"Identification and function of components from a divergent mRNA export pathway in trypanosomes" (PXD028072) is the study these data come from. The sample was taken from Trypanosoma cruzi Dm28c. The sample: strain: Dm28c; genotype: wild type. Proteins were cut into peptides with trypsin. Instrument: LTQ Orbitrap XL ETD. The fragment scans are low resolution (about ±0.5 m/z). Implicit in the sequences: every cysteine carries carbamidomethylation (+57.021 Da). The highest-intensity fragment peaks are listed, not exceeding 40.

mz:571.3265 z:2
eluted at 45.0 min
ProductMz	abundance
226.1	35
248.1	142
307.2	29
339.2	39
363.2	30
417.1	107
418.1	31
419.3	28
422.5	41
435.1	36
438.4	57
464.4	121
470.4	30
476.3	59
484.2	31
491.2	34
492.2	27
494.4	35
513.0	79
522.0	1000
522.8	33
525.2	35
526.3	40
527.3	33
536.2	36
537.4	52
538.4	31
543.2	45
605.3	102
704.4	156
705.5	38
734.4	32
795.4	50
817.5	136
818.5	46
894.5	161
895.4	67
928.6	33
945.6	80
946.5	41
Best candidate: VPQLVELDTK
Est. probability: 99%
Precursor mass error: -0.5 ppm; Cleavages seen: 8 of 9; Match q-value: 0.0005; From protein: Hydroxymethylglutaryl-coenzyme A synthase N-terminal domain-containing protein (TCDM_09531, V5B9Q1); Protein positions: 183-192; Species: Trypanosoma cruzi; Measured neutral mass: 1140.638 Da
Fragment assignments: {"y2": 248.1, "y3": 363.2, "y4": 476.3, "y5": 605.3, "y6": 704.4, "y7": 817.5, "y8": 945.6, "y9²⁺": 522.0, "b4": 438.4, "b5": 537.4, "b8": 894.5, "y8-NH3": 928.6, "y8-H2O²⁺": 464.4, "b3-H2O": 307.2, "y6+i": 705.5, "y7+i": 818.5, "b8+i": 895.4, "y8+i": 946.5}